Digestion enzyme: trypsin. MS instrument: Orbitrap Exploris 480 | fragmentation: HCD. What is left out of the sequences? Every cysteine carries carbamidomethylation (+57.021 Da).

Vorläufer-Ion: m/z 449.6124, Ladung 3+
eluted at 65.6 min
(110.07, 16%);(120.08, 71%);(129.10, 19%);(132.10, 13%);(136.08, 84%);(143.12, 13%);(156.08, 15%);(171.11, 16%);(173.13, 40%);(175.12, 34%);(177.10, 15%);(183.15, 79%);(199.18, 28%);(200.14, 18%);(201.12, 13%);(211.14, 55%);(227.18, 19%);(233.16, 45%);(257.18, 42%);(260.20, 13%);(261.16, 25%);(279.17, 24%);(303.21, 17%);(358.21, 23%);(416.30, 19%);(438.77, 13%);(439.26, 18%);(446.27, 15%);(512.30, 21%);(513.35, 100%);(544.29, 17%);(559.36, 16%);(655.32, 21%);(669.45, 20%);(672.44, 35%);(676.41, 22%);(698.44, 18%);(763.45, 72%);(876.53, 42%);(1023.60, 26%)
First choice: LPLFLSYPIKR (confidence 0.99)
Modifications: none
Formula: C67H107N15O14
Explained intensity: 71%
Backbone bonds with an ion: 9 of 10
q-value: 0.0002
Residues the ladder does not order: L1-P2
Matched peaks:
| m/z | ion |
|---|---|
| 120.08 | imm F |
| 136.08 | imm Y |
| 173.13 | internal LS-CO |
| 175.12 | y1 |
| 183.15 | a2 |
| 200.14 | y3-NH3++ |
| 201.12 | internal LS |
| 211.14 | b2 |
| 233.16 | internal LF-CO |
| 257.18 | y4++ |
| 261.16 | internal LF |
| 303.21 | y2 |
| 358.21 | internal PLF |
| 416.30 | y3 |
| 438.77 | y7++ |
| 512.30 | y8++ |
| 513.35 | y4 |
| 676.41 | y5 |
| 763.45 | y6 |
| 876.53 | y7 |
| 1023.60 | y8 |